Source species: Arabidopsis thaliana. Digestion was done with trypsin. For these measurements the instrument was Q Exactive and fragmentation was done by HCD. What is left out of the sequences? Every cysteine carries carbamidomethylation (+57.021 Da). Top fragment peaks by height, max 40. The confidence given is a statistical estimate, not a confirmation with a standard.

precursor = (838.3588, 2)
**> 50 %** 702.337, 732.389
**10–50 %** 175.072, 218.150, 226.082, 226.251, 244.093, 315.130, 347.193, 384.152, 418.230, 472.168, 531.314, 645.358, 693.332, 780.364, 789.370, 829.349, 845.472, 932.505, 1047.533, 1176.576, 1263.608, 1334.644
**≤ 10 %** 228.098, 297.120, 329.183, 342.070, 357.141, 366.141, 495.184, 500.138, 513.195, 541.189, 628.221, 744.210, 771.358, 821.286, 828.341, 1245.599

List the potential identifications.
* SSS[Phospho]ASEDSISNLAEAK | 0.90

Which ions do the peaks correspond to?
702.337 is y14-H3PO4²⁺; 732.389 is y7; 1047.533 is y10; 1263.608 is y12; 932.505 is y9; 315.130 is b4-H3PO4; 1176.576 is y11; 218.150 is y2; 418.230 is y4; 845.472 is y8; 347.193 is y3; 645.358 is y6; 789.370 is precursor-H3PO4²⁺; 829.349 is precursor-H2O²⁺; 244.093 is b3-H3PO4; 1334.644 is y13; 531.314 is y5; 175.072 is b2; 329.183 is y3-H2O; 744.210 is b7; 1245.599 is y12-H2O; 342.070 is b3; 500.138 is b5